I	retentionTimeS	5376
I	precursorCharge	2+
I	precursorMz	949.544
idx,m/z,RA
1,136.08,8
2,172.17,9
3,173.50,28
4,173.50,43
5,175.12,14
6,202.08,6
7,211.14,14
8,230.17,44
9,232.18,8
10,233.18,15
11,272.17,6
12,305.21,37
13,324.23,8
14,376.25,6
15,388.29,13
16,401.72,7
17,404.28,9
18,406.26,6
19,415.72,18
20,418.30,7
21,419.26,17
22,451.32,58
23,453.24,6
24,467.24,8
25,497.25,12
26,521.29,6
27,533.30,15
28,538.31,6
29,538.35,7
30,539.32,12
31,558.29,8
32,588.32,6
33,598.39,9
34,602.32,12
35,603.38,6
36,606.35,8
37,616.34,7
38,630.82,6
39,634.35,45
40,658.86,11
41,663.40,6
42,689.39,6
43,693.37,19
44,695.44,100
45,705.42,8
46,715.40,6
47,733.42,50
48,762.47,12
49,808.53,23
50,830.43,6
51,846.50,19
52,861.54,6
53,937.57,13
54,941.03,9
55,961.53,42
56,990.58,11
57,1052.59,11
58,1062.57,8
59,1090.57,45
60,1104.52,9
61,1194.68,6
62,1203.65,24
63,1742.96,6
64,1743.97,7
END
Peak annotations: 451.32 y1+ +K[TMTpro], 598.39 y2+ +F, 695.44 y3+ +P, 808.53 y4+ +L, 937.57 y5+ +E, 1052.59 y6+ +D, 419.26 b1+ +[TMTpro]-N, 533.30 b2+ +N, 634.35 b3+ +T, 733.42 b4+ +V, 846.50 b5+ +I, 961.53 b6+ +D, 1090.57 b7+ +E, 1203.65 b8+ +L, 616.34 b3-H2O+, 715.40 b4-H2O+, 606.35 a3+, 705.42 a4+, 1062.57 a7+, 941.03 prec-NH3++, 211.14 internal LP, 305.21 intact tag
First choice: [TMTpro]-NNTVIDELPFK[TMTpro] [confident]
Modifications: a TMTpro tag on the N-terminus and a TMTpro tag on K11 | Explained intensity: 55% | Protein match: GRB2-associated-binding protein 2 (Gab2, Q9EQH1) | Location: 521-531 | Organism: Rattus norvegicus | Measured neutral mass: 1897.073 Da

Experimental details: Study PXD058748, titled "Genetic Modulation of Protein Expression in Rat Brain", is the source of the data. The sample was taken from Rattus norvegicus. Experimental condition: material: whole brain. Peptides were produced with trypsin as the protease. Fragmentation was carried out by HCD, with Orbitrap Fusion as the instrument.